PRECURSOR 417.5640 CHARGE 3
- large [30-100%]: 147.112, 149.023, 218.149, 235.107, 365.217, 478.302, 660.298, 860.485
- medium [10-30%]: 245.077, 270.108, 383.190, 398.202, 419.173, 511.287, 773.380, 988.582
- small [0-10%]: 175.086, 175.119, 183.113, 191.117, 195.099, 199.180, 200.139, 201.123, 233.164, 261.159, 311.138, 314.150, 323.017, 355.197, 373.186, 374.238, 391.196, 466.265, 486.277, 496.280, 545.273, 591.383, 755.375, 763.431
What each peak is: 147.112 y1, 218.149 y2, 365.217 y3, 183.113 y3++, 478.302 y4, 591.383 y5, 763.431 y7, 860.485 y8, 988.582 y9, 391.196 b3, 545.273 b5, 660.298 b6, 773.380 b7, 200.139 y2-H2O, 201.123 y2-NH3, 486.277 y9-NH3++, 373.186 b3-H2O, 755.375 b7-H2O, 235.107 a2, 233.164 internal IF-CO, 261.159 internal IF, 270.108 internal PGD, 383.190 internal PGDL, 398.202 internal KPGD
Putative IDs:
1. DFKPGDLIFAK | 0.99
Formula: C60H91N13O16 | Explained intensity: 79% | Cleavages seen: 9 of 10 | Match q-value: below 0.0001 | Protein: PC4 and SFRS1-interacting protein (PSIP1, O75475) | Position in protein: 4-14 | Organism: Homo sapiens | Measured neutral mass: 1249.670 Da | Stretches of unproven order: D1-F2

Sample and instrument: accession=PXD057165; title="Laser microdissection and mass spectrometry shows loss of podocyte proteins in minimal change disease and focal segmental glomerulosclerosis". Species of origin: Homo sapiens. Protease: trypsin. The experiment used Q Exactive as its mass spectrometer.